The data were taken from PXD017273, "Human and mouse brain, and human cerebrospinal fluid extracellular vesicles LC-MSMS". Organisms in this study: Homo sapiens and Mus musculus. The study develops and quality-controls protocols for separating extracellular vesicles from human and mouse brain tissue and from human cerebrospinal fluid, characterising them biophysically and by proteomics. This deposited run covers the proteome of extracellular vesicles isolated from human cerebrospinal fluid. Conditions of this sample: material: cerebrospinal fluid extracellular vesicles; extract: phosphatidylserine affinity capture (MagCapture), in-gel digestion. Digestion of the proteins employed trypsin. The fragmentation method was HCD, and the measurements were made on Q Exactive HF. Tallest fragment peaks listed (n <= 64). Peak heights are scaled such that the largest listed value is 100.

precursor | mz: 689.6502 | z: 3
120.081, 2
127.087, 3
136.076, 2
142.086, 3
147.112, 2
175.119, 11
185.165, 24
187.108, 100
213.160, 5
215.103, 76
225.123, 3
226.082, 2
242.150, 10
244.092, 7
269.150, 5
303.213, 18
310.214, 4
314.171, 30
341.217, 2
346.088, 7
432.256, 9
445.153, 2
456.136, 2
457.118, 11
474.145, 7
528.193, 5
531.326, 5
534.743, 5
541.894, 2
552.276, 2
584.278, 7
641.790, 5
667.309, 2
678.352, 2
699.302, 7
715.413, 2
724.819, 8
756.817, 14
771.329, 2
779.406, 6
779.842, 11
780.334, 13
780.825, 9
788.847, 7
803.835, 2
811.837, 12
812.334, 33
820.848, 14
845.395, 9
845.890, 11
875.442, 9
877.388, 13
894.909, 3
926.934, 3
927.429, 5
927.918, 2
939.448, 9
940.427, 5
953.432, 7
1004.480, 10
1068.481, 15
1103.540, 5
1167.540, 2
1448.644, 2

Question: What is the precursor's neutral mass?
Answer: That works out to 2065.929 Da: (m/z − 1.00728) × 3.

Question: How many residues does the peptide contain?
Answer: Number of residues: 17.

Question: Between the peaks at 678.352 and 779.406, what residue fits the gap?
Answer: The residue mass of threonine (T) is 101.048, which matches the gap of 101.054.

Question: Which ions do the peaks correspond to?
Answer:
175.119  y(1)
303.213  y(2)
432.256  y(3)
531.326  y(4)
678.352  y(5)
779.406  y(6)
1068.481  y(8)
534.743  y(8)²⁺
1167.540  y(9)
584.278  y(9)²⁺
641.790  y(10)²⁺
699.302  y(11)²⁺
756.817  y(12)²⁺
820.848  y(13)²⁺
877.388  y(14)²⁺
926.934  y(15)²⁺
215.103  b(2)
314.171  b(3)
715.413  y(6)-CH4SO
875.442  y(7)-CH4SO
1004.480  y(8)-CH4SO
552.276  y(9)-CH4SO²⁺
667.309  y(11)-CH4SO²⁺
724.819  y(12)-CH4SO²⁺
788.847  y(13)-CH4SO²⁺
811.837  y(13)-H2O²⁺
812.334  y(13)-NH3²⁺
845.395  y(14)-CH4SO²⁺
187.108  a(2)
185.165  int(VI-CO)
213.160  int(VI)
242.150  int(IQ)
244.092  int(QD)
341.217  int(VIQ)
346.088  int(DDD)
445.153  int(DDDV)
474.145  int(QDDD)
845.890  y(14)-CH4SO²⁺+i
927.429  y(15)²⁺+i

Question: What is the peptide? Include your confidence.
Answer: DVVIQDDDVEC(+57.02)TM(+15.99)VEKR
How sure: 0.99
Competing matches: n/a

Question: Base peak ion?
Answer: The peak at m/z 187.108 is assigned to a(2), which represents the first 2 residues (DV), charge 1+, minus CO.

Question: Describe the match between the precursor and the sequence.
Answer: That is an error of -0.4 ppm, since the calculated m/z is 689.6505.